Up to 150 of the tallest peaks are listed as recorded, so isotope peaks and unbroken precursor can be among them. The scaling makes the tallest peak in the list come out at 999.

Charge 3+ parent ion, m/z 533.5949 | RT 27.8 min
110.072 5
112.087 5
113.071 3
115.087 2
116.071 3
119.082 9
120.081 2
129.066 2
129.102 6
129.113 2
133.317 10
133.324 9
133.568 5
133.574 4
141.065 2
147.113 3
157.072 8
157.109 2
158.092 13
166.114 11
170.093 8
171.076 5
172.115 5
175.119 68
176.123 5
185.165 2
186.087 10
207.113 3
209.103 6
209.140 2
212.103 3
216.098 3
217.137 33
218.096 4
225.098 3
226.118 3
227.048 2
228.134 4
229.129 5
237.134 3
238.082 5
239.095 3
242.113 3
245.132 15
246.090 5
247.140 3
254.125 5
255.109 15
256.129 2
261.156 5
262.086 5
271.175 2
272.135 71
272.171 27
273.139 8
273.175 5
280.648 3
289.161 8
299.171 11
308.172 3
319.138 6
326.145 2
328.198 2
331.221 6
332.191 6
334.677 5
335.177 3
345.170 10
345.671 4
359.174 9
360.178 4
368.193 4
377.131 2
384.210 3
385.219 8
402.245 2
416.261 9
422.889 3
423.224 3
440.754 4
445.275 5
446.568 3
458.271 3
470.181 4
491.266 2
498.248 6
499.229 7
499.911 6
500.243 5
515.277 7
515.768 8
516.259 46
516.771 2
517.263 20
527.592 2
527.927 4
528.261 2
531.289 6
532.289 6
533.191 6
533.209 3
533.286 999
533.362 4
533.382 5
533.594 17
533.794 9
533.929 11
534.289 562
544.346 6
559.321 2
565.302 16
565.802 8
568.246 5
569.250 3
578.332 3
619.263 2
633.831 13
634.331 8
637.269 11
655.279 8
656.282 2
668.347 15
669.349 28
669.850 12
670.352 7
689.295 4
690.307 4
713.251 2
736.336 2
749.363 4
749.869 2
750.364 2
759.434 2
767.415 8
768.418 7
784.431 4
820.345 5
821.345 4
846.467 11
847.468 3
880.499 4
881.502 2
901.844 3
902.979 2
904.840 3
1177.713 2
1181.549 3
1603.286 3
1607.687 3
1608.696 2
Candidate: TC(+57.02)AHVLLDENDRR
Confidence: 0.99
Elemental formula: C64H107N23O23S
Monoisotopic mass: 1597.7631 Da
Mass error: -0.1 ppm
Explained intensity: 14%
Precursor neutral mass: 1597.763 Da
Stretches of unproven order: L6-D8, N10-D11
Peaks accounted for: y1 +R = 175.12; y2 +R = 331.22; y2(2+) = 166.11; y4(2+) +ND = 280.65; y5(2+) +E = 345.17; y8(2+) +LLD = 515.77; y9(2+) +V = 565.30; y10(2+) +H = 633.83; y10(3+) = 422.89; y11(2+) +A = 669.35; y11(3+) = 446.57; y12(2+) +C(+57.02) = 749.36; y12(3+) = 499.91; b2 +TC(+57.02) = 262.09; b4 +AH = 470.18; y1-18 = 157.11; y1-17 = 158.09; y4-17(2+) = 272.14; precursor-18(3+) = 527.59; precursor(3+) = 533.59; internal AHV = 308.17; Imm-H = 110.07; Imm-R-17 = 112.09; Imm-R = 129.11; y1 iso1 = 176.12; y5(2+) iso1 = 345.67; y10(3+) iso1 = 423.22; y12(3+) iso1 = 500.24; precursor(3+) iso1 = 533.93; y9(2+) iso1 = 565.80; y10(2+) iso1 = 634.33; y11(2+) iso1 = 669.85; y11(2+) iso2 = 670.35; y12(2+) iso1 = 749.87

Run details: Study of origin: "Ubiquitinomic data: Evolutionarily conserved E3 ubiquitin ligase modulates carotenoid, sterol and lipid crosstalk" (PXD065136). Sample from Phaffia rhodozyma. Conditions of this sample: strain: CBS 6938; material: cells; time: 12 h culture; extract: K-ε-GG ubiquitin remnant peptide enrichment. Protein cleavage by trypsin. Measured on Q Exactive HF-X (HCD).